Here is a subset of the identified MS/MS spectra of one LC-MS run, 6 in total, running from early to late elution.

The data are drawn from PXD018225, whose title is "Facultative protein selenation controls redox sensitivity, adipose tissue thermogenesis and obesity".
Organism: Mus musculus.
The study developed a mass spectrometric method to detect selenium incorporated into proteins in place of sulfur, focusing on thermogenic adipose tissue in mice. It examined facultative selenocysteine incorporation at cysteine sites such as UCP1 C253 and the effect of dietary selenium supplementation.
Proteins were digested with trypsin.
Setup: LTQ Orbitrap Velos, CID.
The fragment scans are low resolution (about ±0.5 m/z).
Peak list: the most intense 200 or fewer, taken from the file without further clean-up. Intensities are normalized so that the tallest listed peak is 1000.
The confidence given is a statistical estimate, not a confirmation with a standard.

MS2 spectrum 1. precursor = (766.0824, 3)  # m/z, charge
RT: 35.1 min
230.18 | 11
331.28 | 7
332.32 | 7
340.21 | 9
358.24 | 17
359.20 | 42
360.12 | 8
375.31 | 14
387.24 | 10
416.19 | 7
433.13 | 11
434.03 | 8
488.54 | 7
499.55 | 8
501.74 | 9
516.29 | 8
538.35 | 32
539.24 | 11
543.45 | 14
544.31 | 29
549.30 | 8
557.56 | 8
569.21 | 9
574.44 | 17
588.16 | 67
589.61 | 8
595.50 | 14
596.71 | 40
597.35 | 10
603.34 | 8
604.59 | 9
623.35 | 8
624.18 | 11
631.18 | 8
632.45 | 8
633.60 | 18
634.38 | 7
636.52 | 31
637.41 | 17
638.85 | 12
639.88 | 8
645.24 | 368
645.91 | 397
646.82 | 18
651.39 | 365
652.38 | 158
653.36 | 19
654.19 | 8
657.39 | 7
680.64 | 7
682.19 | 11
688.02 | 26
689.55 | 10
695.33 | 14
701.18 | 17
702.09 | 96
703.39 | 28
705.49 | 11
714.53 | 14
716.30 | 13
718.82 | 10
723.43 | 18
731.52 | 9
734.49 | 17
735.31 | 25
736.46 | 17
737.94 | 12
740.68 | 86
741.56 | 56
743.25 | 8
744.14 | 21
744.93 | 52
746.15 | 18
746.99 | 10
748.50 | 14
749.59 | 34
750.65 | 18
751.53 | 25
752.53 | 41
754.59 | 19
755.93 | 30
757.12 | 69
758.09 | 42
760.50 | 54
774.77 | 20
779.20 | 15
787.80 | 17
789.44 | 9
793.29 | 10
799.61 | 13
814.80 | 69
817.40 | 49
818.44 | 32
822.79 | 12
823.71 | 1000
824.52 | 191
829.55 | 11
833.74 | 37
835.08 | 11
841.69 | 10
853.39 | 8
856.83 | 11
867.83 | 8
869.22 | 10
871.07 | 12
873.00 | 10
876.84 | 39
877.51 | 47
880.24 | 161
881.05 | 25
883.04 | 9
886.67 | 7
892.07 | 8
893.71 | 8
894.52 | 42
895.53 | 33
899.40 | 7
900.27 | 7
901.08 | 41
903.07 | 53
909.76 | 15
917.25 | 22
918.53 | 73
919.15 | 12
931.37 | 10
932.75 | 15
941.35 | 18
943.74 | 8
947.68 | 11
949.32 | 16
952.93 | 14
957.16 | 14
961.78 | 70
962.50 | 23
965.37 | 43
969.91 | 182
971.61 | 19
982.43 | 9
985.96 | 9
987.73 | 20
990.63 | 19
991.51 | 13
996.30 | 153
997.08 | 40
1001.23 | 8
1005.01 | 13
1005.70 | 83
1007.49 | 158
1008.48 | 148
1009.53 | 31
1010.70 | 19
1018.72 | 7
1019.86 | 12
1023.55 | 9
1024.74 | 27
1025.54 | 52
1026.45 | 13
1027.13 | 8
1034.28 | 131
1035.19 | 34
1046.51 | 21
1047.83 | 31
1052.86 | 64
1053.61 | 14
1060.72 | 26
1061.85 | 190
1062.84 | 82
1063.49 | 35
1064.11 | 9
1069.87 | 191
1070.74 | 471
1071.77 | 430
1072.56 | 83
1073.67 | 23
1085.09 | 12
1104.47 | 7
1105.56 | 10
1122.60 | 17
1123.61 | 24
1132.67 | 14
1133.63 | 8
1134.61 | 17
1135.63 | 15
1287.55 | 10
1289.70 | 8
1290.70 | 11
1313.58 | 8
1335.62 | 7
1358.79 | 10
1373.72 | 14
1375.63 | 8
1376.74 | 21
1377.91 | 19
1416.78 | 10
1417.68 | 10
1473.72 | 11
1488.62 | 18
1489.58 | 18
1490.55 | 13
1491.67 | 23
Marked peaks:
359.20 b1
360.12 b1+i
538.35 y4
539.24 y4+i
544.31 b3
645.24 b8(2+)
651.39 y5
652.38 y5+i
702.09 b9(2+)
740.68 y10(2+)
817.40 b6
818.44 b6+i
823.71 b11(2+)
833.74 y12(2+)
880.24 b12(2+)
894.52 y7
969.91 y15(2+)
996.30 b14-H2O(2+)
1007.49 y8
1061.85 b15(2+)
Top hit: (+229.16)-EGQSGEK(+229.16)DIQDIYSIR
Confidence: very high
Lower-ranked matches: -
Explained intensity: 37% | Bonds covered: 9 of 15

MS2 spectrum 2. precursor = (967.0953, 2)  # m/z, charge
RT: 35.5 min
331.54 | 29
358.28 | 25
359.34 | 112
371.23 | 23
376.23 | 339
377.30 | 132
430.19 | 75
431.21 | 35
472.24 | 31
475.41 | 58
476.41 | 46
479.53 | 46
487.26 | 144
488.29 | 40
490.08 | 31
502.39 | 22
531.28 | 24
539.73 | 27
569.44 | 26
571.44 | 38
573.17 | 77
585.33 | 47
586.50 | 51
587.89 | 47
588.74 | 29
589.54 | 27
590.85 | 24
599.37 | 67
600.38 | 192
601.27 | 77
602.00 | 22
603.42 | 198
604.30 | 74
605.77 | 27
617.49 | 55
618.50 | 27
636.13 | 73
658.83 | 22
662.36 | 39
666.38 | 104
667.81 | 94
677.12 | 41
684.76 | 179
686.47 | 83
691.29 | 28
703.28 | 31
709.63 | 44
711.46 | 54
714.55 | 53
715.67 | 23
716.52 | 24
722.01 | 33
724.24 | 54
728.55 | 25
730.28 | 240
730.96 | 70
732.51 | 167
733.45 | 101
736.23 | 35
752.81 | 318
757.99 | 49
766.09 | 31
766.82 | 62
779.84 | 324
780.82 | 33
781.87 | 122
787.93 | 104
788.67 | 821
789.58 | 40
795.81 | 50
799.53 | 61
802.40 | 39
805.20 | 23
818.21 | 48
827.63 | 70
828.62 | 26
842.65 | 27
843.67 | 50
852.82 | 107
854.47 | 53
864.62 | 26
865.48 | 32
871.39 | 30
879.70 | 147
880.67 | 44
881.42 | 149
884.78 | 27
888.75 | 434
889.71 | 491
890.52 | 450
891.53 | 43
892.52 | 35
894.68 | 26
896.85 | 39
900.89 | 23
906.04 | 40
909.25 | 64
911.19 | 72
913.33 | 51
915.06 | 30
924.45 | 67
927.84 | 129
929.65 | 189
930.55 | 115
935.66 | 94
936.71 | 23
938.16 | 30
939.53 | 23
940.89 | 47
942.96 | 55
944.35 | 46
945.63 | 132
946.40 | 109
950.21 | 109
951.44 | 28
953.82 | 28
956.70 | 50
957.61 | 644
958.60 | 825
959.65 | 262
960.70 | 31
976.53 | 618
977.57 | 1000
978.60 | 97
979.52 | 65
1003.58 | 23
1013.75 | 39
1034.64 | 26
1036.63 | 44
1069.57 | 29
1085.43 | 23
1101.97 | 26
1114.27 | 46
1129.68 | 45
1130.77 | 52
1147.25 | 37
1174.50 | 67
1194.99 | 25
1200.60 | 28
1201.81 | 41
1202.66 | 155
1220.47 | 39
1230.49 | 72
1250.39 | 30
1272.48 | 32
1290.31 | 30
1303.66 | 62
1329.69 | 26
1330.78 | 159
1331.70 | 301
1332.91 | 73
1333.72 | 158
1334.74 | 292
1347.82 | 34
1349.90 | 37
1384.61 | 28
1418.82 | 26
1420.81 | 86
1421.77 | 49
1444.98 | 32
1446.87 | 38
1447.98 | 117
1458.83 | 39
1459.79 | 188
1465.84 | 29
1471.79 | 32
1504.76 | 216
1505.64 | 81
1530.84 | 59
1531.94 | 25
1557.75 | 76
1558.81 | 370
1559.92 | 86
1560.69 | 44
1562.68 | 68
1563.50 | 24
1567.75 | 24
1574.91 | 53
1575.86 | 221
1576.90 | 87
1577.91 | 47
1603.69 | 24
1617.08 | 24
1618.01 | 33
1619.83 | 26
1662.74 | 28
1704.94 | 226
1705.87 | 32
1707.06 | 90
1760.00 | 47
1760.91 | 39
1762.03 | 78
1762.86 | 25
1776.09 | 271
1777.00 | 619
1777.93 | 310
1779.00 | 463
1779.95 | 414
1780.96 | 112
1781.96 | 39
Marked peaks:
359.34 b1
376.23 y1
430.19 b2
475.41 y2
487.26 b3
488.29 b3+i
600.38 b4
601.27 b4+i
603.42 y3
604.30 y3+i
732.51 y4
733.45 y4+i
752.81 y9(2+)
787.93 y10(2+)
879.70 y5
880.67 y5+i
929.65 a5
957.61 b5
976.53 y6
1036.63 b6-H2O
1201.81 b7
1330.78 b8
1333.72 y7
1446.87 y8
1458.83 b9
1574.91 y10
Top hit: (+229.16)-EAGLK(+229.16)PFEQVK(+229.16)
Confidence: very high
Lower-ranked matches: -
Explained intensity: 20% | Bonds covered: 10 of 10

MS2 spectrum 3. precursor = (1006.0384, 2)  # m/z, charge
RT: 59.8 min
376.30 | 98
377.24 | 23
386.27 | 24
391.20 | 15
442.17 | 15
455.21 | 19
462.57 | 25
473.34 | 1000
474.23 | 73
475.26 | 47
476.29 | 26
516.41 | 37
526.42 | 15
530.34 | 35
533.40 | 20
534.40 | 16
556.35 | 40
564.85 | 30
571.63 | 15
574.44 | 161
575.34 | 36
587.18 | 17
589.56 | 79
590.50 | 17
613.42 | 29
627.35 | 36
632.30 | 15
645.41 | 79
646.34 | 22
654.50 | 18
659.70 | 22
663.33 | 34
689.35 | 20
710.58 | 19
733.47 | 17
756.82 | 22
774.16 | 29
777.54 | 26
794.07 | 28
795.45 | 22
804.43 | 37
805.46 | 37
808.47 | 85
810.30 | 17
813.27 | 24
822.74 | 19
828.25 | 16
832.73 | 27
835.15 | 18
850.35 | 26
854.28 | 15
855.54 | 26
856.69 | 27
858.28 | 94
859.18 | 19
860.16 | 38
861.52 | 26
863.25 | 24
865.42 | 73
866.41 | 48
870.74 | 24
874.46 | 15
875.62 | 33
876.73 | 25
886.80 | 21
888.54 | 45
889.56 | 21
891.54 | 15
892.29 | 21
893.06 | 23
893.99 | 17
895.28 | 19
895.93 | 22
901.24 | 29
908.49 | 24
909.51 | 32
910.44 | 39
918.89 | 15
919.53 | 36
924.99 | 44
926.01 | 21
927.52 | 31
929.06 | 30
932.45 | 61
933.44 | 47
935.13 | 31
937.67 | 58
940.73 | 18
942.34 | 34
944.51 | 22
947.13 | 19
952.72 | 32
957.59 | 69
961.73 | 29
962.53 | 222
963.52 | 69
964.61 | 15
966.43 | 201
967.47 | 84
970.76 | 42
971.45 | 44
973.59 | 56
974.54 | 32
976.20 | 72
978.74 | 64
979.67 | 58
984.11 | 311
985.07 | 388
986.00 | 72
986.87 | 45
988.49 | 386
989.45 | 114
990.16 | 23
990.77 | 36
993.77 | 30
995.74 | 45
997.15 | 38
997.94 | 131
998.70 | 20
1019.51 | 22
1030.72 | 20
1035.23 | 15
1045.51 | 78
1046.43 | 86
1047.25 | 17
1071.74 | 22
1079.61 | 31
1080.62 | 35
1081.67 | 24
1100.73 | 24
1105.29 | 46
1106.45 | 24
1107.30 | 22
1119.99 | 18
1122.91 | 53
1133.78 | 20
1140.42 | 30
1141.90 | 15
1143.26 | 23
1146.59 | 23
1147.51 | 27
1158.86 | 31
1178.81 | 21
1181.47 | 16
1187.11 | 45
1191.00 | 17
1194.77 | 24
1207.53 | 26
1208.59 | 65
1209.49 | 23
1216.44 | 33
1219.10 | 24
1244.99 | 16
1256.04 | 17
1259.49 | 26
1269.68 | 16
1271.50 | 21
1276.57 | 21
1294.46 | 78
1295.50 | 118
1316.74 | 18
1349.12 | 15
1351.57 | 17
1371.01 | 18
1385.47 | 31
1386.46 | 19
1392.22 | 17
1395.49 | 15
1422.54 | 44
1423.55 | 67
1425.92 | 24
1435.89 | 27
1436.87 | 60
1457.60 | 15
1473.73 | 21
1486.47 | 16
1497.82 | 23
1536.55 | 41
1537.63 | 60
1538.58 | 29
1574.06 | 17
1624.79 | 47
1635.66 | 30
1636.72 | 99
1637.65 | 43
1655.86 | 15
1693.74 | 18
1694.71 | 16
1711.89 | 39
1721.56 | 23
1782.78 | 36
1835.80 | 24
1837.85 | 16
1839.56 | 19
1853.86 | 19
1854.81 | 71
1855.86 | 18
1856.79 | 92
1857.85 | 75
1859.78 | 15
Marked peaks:
376.30 y1
377.24 y1+i
804.43 b5
865.42 y5
866.41 y5+i
932.45 b6
933.44 b6+i
966.43 y6
967.47 y6+i
997.94 parent-NH3(2+)
1045.51 b7
1079.61 y7
1146.59 b8
1276.57 b9-NH3
1422.54 b10
1635.66 b12
Top hit: (+229.16)-ASSTC(+125.05)QLTFENVK(+229.16)
Confidence: high
Lower-ranked matches: -
Explained intensity: 11% | Bonds covered: 6 of 12

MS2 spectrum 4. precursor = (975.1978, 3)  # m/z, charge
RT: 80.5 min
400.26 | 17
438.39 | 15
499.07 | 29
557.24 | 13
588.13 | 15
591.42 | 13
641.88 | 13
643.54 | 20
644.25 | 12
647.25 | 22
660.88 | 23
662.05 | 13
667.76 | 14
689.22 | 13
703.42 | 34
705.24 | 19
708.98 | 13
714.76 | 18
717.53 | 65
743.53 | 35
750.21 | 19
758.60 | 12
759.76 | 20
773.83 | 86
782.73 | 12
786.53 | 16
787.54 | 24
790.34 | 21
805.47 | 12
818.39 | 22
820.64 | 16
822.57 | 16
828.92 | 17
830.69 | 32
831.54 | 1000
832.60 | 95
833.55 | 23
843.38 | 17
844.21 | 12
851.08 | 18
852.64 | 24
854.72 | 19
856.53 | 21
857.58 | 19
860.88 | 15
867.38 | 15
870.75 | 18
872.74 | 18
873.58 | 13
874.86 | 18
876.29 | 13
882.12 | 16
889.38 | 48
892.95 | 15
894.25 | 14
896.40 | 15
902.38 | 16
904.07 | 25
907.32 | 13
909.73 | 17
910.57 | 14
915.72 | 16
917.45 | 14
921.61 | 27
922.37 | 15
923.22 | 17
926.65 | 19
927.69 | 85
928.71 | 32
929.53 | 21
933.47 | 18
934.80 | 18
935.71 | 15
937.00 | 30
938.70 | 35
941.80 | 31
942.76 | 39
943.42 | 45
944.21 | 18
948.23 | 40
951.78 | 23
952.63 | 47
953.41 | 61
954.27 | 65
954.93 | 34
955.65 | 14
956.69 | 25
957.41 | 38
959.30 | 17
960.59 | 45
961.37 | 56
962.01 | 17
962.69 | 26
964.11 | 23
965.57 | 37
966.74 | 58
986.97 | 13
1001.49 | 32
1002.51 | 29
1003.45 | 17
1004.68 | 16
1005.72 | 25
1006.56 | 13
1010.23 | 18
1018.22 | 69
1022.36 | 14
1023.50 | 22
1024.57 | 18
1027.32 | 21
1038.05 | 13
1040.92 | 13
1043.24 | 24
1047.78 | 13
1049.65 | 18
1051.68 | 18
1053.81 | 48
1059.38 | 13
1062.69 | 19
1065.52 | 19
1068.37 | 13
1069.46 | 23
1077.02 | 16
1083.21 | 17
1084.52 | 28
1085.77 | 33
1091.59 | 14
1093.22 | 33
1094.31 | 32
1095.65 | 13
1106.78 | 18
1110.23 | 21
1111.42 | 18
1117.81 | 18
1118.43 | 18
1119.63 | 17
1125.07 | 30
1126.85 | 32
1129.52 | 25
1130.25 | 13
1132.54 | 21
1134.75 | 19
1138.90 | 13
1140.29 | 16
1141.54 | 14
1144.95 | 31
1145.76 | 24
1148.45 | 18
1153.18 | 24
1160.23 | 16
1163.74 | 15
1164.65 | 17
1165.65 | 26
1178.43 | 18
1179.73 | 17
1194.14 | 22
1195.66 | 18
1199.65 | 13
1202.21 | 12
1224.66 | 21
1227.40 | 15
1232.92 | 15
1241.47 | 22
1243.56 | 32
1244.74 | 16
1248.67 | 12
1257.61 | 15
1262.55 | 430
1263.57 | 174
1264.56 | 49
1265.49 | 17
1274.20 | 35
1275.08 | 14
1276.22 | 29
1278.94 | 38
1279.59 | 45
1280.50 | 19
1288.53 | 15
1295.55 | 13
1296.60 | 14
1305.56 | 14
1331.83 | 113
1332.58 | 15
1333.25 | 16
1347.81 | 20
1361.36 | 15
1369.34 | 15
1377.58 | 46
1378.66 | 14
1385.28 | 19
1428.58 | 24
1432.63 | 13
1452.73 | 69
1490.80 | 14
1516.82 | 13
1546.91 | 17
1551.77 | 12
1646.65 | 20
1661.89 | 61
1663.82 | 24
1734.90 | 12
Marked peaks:
773.83 b12(2+)
818.39 y7
831.54 b13(2+)
889.38 y8
927.69 b7-NH3
928.71 b7-NH3+i
1018.22 b16(2+)
1110.23 b18(2+)
1194.14 y21(2+)
1243.56 y22(2+)
1262.55 y11
1263.57 y11+i
1274.20 b21(2+)
1331.83 b22(2+)
1377.58 y12
1378.66 y12+i
1661.89 b13
Top hit: (+229.16)-HAVGPRPQTFLLDPYIALNVDDSR
Confidence: very high
Lower-ranked matches: -
Explained intensity: 36% | Bonds covered: 9 of 23

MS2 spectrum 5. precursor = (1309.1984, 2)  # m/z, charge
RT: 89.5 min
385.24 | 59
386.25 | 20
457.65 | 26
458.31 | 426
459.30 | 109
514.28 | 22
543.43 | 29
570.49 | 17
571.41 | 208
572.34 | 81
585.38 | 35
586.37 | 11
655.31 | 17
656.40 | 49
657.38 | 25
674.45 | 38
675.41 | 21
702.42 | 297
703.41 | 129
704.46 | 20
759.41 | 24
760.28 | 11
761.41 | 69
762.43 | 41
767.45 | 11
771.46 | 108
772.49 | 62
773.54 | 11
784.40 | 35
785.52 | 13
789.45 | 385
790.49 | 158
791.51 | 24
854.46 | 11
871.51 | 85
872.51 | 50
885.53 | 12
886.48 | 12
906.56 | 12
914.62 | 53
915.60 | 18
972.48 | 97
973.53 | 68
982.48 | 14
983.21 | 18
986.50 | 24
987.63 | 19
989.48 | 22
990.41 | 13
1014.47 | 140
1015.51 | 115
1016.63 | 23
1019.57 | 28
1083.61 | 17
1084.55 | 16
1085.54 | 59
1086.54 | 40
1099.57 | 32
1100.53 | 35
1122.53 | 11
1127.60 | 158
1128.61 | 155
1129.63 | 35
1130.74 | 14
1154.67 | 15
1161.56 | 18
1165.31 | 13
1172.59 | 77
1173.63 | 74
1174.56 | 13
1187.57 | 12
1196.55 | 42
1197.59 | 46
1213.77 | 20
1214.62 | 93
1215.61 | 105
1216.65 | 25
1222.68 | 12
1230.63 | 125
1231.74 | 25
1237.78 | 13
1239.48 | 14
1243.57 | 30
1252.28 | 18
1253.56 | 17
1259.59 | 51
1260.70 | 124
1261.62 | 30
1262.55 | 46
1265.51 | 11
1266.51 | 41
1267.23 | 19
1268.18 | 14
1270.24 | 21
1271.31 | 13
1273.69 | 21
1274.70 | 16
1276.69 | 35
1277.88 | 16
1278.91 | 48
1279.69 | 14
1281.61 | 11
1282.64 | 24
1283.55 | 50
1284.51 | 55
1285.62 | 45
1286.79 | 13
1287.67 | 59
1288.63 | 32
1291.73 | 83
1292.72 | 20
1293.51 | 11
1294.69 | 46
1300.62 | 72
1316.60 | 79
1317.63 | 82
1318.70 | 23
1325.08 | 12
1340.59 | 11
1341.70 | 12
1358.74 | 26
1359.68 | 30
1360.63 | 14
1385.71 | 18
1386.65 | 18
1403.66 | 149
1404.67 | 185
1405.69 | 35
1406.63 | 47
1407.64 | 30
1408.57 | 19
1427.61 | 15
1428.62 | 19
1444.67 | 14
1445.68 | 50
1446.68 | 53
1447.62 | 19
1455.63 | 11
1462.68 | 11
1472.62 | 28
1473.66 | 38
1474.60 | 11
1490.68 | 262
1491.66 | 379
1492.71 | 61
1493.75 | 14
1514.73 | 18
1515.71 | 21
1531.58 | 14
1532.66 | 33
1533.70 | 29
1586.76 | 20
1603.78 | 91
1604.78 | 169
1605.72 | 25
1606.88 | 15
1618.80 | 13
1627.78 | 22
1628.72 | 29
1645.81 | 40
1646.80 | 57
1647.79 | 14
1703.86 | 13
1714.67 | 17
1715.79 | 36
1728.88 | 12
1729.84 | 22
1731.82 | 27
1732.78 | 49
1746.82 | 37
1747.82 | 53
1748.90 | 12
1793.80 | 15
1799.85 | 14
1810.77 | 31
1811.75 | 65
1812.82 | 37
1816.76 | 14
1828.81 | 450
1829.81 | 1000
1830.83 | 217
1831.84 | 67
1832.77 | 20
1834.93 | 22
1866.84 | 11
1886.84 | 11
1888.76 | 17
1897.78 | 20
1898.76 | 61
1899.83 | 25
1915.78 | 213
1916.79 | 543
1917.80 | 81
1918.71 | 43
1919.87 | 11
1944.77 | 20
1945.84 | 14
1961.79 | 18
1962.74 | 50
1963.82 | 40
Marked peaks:
385.24 y3
386.25 y3+i
458.31 b2
459.30 b2+i
514.28 y4
543.43 a3
571.41 b3
572.34 b3+i
585.38 y5
586.37 y5+i
656.40 y6
657.38 y6+i
674.45 a4
702.42 b4
703.41 b4+i
761.41 a5
771.46 b5-H2O
772.49 b5-H2O+i
784.40 y7
785.52 y7+i
789.45 b5
790.49 b5+i
871.51 y8
872.51 y8+i
972.48 y9
973.53 y9+i
986.50 a7
1014.47 b7
1015.51 b7+i
1085.54 y10
1086.54 y10+i
1099.57 a8
1127.60 b8
1172.59 y11
1196.55 b9-H2O
1197.59 b9-NH3
1214.62 b9
1259.59 y12
1273.69 a10
1283.55 b10-H2O
1316.60 y13
1317.63 y13+i
1358.74 b11
1403.66 y14
1445.68 b12
1446.68 b12+i
1472.62 y15-H2O
1473.66 y15-NH3
1474.60 y15-NH3+i
1490.68 y15
1515.71 b13-NH3
1532.66 b13
1533.70 b13+i
1586.76 y16-NH3
1603.78 y16
1627.78 b14-H2O
1628.72 b14-NH3
1645.81 b14
1729.84 b15-NH3
1731.82 y17
1746.82 b15
1828.81 y18
1915.78 y19
Top hit: (+229.16)-LDIMSPQLSSGSSLTSQAAEPLR
Confidence: very high
Lower-ranked matches: -
Explained intensity: 47% | Bonds covered: 19 of 22

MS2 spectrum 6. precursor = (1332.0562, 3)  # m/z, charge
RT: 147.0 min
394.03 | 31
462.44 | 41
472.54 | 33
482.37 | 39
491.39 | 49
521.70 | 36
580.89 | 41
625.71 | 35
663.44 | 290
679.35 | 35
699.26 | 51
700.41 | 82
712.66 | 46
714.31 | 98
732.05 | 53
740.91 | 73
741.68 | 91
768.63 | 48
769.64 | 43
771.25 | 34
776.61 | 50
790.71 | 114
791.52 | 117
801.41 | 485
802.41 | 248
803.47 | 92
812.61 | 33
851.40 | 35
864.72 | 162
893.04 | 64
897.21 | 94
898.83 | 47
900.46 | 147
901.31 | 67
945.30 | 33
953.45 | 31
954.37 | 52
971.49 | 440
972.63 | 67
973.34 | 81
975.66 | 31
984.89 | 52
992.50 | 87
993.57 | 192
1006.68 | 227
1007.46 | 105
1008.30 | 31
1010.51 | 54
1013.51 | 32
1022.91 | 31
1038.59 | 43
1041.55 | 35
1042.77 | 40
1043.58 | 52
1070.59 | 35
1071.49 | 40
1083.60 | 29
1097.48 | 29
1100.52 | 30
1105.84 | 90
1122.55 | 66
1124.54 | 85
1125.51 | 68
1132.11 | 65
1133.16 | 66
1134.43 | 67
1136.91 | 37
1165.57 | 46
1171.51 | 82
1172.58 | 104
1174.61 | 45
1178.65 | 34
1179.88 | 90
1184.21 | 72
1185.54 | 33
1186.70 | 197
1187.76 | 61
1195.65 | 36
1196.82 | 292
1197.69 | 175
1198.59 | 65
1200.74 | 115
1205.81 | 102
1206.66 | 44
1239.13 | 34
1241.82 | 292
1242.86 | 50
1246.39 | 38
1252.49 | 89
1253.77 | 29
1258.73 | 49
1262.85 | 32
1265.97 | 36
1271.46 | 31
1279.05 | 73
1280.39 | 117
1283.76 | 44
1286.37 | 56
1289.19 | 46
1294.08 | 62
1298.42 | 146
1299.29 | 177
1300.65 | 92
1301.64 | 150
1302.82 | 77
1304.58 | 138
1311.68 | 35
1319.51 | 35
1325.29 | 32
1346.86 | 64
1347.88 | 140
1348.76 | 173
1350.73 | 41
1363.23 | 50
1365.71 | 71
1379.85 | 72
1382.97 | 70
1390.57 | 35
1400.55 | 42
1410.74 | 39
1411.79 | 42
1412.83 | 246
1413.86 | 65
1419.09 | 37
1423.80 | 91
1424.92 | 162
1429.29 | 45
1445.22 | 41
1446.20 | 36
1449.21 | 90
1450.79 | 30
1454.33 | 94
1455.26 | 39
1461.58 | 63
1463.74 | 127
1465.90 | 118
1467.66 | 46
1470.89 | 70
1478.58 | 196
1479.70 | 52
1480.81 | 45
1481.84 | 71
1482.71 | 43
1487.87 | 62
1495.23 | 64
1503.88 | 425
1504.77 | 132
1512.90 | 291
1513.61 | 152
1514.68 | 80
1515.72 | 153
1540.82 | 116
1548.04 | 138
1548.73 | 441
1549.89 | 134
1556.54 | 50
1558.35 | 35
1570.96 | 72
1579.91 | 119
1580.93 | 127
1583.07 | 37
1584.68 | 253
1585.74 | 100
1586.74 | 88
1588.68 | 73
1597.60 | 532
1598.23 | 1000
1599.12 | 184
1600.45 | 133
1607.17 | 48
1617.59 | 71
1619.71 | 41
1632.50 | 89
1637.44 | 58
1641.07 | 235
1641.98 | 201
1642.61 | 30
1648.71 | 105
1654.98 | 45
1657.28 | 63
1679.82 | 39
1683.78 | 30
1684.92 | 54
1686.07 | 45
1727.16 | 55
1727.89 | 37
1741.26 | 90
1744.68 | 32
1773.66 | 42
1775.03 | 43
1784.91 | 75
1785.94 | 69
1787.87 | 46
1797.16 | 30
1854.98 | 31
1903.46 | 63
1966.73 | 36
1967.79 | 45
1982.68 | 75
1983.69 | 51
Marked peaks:
700.41 b2
714.31 y5
790.71 b11(2+)
801.41 y6
802.41 y6+i
900.46 y7
901.31 y7+i
971.49 y8
972.63 y8+i
992.50 y18(2+)
1006.68 b14(2+)
1070.59 y9
1105.84 b16(2+) or y19(2+)
1171.51 y10
1196.82 b18-H2O(2+)
1205.81 b18(2+)
1298.42 b20(2+)
1300.65 y11
1347.88 b21(2+)
1423.80 b9
1513.61 y13
1514.68 y13+i
1548.04 b25(2+)
1579.91 b11
1580.93 b11+i
1584.68 y14
1585.74 y14+i
1597.60 b26(2+)
1641.07 b27(2+)
1683.78 y15
1727.16 b12
1784.91 y16
1785.94 y16+i
Top hit: (+229.16)-LK(+229.16)PPFPADVGVFGC(+125.05)PTTVANVETVAVSPTIC(+125.05)R
Confidence: very high
Lower-ranked matches: -
Explained intensity: 27% | Bonds covered: 17 of 31